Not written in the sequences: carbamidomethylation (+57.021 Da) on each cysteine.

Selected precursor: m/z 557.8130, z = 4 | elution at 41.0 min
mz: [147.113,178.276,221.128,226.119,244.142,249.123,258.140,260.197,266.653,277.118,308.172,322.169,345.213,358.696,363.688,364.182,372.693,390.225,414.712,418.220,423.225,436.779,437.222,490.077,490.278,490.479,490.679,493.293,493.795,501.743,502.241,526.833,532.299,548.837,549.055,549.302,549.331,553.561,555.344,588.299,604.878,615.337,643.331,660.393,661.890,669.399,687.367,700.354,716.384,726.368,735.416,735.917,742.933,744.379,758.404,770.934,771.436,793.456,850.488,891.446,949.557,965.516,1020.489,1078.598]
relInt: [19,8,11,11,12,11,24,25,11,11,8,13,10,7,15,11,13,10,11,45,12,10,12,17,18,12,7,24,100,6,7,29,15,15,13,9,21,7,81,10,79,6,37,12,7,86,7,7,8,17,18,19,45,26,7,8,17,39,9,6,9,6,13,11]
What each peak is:
  147.113 y1 +K
  260.197 y2 +L
  526.833 y10++
  555.344 y11++ +G
  604.878 y12++ +V
  669.399 y13++ +E
  742.933 y14++ +F
  793.456 y15++ +T
  490.278 y18++++ +FPQ
  418.220 b4
  258.140 b5++ +P
  643.331 b6 +Q
  322.169 b6++
  744.379 b7 +T
  372.693 b7++
  891.446 b8 +F
  1020.489 b9 +E
  660.393 y13-H2O++
  726.368 b7-H2O
  363.688 b7-H2O++
  364.182 b7-NH3++
  437.222 b8-H2O++
  501.743 b9-H2O++
  390.225 a4
  615.337 a6
  716.384 a7
  553.561 precursor-NH3++++
  221.128 int. TF-CO
  226.119 int. PQ
  249.123 int. TF
  277.118 int. FE
  502.241 b9-H2O++ M+1
Assignment: GRGFPQTFEVGPGRQLGAILK
Probability correct: 0.99
Mods: none
Elemental formula: C101H162N30O27
Calculated mass: 2227.2226 Da
Error: +0.1 ppm
Matched intensity: 62%
Species: Homo sapiens
Precursor neutral mass: 2227.223 Da
Stretches of unproven order: G1-G3, P12-I19

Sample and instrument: Species listed for the study: Homo sapiens and Mus musculus. The sample: genotype: JMJD5 catalytically dead mutant. The digesting enzyme was trypsin. Which instrument and fragmentation? Orbitrap Fusion Lumos and HCD.